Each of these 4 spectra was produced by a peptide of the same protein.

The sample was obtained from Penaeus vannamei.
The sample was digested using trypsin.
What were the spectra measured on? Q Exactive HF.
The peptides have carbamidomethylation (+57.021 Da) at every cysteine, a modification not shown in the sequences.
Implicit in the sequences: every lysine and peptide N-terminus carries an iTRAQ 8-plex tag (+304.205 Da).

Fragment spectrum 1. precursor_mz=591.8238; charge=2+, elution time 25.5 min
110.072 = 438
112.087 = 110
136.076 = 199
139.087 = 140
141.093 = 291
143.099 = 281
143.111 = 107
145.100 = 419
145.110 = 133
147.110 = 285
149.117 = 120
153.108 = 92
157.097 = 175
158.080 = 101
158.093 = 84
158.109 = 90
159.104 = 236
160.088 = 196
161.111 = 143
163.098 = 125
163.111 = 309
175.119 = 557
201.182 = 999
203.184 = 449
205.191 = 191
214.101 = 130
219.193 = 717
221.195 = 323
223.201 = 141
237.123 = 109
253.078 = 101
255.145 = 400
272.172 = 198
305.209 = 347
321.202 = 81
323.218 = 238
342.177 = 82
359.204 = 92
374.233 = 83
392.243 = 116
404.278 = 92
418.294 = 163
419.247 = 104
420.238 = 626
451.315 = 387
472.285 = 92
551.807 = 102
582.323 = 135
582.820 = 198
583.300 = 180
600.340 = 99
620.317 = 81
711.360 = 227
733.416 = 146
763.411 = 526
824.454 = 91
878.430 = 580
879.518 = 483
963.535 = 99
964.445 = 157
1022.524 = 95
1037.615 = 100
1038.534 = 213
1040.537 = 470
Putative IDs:
1. DYQLSPR 99%
Matched peaks: 175.119: y1, 272.172: y2, 359.204: y3, 472.285: y4, 600.340: y5, 763.411: y6, 420.238: b1, 583.300: b2, 711.360: b3, 824.454: b4, 158.093: y1-NH3, 255.145: y2-NH3, 342.177: y3-NH3, 392.243: a1, 582.820: precursor-H2O++, 112.087: imm R-NH3, 136.076: imm Y

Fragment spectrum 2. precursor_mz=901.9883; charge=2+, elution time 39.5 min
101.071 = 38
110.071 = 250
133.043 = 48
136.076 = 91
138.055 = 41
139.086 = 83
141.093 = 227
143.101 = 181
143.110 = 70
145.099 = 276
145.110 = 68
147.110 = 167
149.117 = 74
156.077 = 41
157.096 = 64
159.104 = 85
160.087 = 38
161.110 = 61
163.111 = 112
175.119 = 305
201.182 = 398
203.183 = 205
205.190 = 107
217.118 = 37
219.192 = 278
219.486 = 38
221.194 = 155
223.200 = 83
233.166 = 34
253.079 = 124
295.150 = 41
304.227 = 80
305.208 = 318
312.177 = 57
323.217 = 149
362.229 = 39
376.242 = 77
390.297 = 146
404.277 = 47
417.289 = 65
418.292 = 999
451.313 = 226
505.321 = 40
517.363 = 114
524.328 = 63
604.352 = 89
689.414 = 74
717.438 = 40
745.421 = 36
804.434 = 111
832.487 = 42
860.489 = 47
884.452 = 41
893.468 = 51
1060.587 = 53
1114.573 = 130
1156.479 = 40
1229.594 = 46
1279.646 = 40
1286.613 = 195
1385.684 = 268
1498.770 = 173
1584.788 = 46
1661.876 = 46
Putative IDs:
1. IVGDCTSLELVHR 99%
Matched peaks: 175.119: y1, 312.177: y2, 524.328: y4, 1114.573: y9, 1229.594: y10, 1286.613: y11, 1385.684: y12, 418.292: b1, 517.363: b2, 689.414: b4, 1279.646: b9, 295.150: y2-NH3, 390.297: a1, 893.468: precursor-NH3++, 110.071: imm H, 133.043: imm C(cam)

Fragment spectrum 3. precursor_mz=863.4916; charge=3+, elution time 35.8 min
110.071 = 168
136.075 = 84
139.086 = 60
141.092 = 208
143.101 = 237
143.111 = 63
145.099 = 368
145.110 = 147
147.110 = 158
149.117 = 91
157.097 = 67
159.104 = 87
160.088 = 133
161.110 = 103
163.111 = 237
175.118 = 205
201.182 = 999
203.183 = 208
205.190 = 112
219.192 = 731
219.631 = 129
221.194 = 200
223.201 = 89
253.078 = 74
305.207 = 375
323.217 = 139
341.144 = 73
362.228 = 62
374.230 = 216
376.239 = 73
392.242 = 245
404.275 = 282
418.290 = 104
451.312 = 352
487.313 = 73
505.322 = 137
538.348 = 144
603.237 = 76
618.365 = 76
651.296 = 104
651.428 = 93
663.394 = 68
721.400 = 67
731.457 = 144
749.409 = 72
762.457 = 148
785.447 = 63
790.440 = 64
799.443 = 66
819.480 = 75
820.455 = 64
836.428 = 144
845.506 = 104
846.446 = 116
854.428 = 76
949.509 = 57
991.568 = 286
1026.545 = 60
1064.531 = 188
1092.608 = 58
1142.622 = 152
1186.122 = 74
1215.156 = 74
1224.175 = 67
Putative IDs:
1. SISEDLDKTPNELSK 99%
Matched peaks: 451.312: y1, 538.348: y2, 651.428: y3, 991.568: y6, 1092.608: y7, 392.242: b1, 505.322: b2, 721.400: b4, 836.428: b5, 949.509: b6, 1064.531: b7, 799.443: b9++, 762.457: y4-H2O, 487.313: b2-H2O, 790.440: b9-H2O++, 341.144: int(PNE)

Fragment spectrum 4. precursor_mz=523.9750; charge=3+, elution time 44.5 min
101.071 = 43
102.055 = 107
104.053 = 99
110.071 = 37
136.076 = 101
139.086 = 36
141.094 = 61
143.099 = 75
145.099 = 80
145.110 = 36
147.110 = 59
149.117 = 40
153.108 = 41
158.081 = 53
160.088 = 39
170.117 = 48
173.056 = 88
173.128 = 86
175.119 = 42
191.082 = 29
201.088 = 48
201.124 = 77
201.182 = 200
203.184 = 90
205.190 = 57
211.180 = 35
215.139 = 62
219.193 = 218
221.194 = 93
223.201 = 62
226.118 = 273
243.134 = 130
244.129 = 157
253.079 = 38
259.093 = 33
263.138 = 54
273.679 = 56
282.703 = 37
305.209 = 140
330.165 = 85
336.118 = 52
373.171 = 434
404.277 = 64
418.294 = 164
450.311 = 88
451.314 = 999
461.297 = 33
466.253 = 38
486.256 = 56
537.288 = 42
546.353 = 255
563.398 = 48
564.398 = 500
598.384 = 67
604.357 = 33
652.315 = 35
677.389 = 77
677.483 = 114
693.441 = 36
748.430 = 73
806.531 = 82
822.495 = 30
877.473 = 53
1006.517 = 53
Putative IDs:
1. LQMAEELK 99%
Matched peaks: 451.314: y1, 564.398: y2, 282.703: y2++, 693.441: y3, 418.294: b1, 546.353: b2, 677.389: b3, 748.430: b4, 877.473: b5, 1006.517: b6, 101.071: imm Q, 102.055: imm E, 104.053: imm M, 305.209: cleaved tag

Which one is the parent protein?
Splicing factor 3B subunit 3 (C7M84_002322, A0A3R7PPX7).

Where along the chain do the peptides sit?
LQMAEELK (171-178), DYQLSPR (268-274), IVGDCTSLELVHR (286-298), SISEDLDKTPNELSK (548-562).

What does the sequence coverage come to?
That is 43 of 573 residues, so 8%.